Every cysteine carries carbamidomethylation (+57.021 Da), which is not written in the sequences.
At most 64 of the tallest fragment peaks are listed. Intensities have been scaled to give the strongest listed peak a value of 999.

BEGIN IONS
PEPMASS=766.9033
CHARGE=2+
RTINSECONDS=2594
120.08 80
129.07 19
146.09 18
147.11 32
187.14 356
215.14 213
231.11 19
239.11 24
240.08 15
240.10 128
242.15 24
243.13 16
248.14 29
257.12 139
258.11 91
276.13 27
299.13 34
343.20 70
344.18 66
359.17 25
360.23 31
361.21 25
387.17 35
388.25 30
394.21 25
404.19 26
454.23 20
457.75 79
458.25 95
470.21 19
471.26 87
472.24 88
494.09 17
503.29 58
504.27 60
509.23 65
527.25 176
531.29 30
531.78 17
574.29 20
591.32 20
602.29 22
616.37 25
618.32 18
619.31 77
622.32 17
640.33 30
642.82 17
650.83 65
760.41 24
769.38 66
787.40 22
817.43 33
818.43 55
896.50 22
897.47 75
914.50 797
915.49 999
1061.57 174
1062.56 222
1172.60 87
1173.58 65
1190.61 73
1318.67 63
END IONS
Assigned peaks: 147.11 [y1] | 388.25 [y3] | 503.29 [y4] | 616.37 [y5] | 760.41 [y7] | 914.50 [y9] | 457.75 [y9²⁺] | 1061.57 [y10] | 531.29 [y10²⁺] | 1190.61 [y11] | 1318.67 [y12] | 215.14 [b2] | 343.20 [b3] | 472.24 [b4] | 619.31 [b5] | 897.47 [y9-NH3] | 1172.60 [y11-H2O] | 1173.58 [y11-NH3] | 650.83 [y12-H2O²⁺] | 454.23 [b4-H2O] | 187.14 [a2] | 591.32 [a5] | 242.15 [internal LQ] | 258.11 [internal QQ[+0.9840]] | 299.13 [internal PGGS] | 359.17 [internal FPGG] | 527.25 [internal PGGSID] | 120.08 [Imm-F]
Peptide call: TLQQ[+0.9840]FPGGSIDLQK (98%)
Modified residues: deamidation on Q4
Theoretical neutral mass: 1531.7882 Da
Intensity explained: 54%
Bond coverage: 9 of 13
Source protein: Ethylmalonyl-CoA decarboxylase (ECHDC1, Q9NTX5)
Location: 46-59
Organism: Homo sapiens

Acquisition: Origin (species): Homo sapiens. Proteins were subjected to digestion with trypsin. Fragmentation technique: HCD.